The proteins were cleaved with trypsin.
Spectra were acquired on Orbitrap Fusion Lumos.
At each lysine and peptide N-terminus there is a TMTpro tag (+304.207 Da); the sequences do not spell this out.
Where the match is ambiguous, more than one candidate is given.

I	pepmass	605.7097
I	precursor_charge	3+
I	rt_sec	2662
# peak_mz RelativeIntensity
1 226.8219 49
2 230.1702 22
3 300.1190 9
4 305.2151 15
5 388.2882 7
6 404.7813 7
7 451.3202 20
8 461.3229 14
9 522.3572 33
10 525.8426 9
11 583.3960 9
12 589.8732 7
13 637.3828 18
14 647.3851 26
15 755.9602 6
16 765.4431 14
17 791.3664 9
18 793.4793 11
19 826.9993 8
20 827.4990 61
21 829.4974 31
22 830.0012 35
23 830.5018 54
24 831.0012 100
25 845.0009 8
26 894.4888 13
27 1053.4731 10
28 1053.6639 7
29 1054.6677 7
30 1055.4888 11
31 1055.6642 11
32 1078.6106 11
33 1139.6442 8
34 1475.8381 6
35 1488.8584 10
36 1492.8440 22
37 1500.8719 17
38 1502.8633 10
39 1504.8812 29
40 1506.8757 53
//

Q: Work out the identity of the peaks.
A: 451.32 y1, 522.36 y2, 637.38 y3, 765.44 y4, 894.49 y5, 1078.61 y7, 404.78 b2^2, 461.32 b3^2, 525.84 b4^2, 589.87 b5^2, 647.39 b6^2, 305.22 cleaved tag

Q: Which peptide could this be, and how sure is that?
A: KAIEQDAK
Assignment confidence: 0.99
Also possible: none close

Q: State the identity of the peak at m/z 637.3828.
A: The ion at m/z 637.3828 is y3, corresponding to the last 3 residues (DAK), charge 1+.

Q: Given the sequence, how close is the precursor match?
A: The calculated m/z is 605.7101, so the error is -0.6 ppm.

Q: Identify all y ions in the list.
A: y1, y2, y3, y4, y5 and y7.

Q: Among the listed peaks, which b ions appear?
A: b2, b3, b4, b5 and b6.